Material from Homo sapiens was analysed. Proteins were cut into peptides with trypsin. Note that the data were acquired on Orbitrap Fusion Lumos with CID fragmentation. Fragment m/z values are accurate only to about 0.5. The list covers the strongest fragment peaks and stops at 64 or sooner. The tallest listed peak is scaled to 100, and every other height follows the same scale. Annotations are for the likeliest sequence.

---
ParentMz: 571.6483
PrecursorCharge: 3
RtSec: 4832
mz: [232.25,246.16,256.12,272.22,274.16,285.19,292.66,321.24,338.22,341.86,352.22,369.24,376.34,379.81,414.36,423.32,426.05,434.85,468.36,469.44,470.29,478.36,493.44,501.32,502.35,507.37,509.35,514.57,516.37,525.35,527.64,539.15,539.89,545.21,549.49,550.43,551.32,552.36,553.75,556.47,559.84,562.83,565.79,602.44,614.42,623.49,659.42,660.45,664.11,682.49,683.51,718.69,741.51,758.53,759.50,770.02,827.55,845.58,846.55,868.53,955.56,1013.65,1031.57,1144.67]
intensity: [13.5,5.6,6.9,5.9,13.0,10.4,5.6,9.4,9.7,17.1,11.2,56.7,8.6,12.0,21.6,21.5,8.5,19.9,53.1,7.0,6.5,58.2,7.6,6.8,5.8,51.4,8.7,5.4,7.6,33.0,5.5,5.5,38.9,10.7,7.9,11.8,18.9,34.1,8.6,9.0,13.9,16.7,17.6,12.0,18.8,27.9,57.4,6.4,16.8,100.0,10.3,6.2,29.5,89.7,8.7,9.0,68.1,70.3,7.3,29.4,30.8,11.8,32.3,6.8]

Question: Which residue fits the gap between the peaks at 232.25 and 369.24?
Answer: Taking the difference yields 136.99, in agreement with histidine (H), residue mass 137.06.

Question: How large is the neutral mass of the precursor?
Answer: 1711.923 Da, found by subtracting 1.00728 from the m/z and multiplying the difference by 3.

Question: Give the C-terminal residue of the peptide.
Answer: That is arginine (R).

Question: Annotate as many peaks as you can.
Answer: y6 = 682.49 | b6 = 758.53 | b7 = 845.58 | b7-H2O = 827.55 | y8(2+) = 478.36 | b5 = 659.42 | y3 = 369.24 | y4 = 468.36 | b8-H2O(2+) = 507.37 | y5-NH3 = 552.36 | b8 = 1031.57 | y8 = 955.56 | b12(2+) = 741.51 | y7 = 868.53 | b10(2+) = 623.49 | b7-H2O(2+) = 414.36 | b7(2+) = 423.32 | y7(2+) = 434.85 | y5-H2O = 551.32 | b10-H2O(2+) = 614.42 | p-H2O(3+) = 565.79 | y6(2+) = 341.86 | b11-H2O(2+) = 664.11 | y2 = 232.25 | b6(2+) = 379.81 | b4 = 602.44 | y3-NH3 or y9(3+) = 352.22 | y5(2+) = 285.19 | y6+i = 683.51 | b13(2+) = 770.02 | y10(2+) = 556.47 | b6+i = 759.50 | b8(2+) = 516.37 | b7+i = 846.55 | b9 = 1144.67 | b3 = 501.32 | b5+i = 660.45

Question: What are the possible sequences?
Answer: (+229.16)-AEATGVSWITVHGR
Probability: 0.99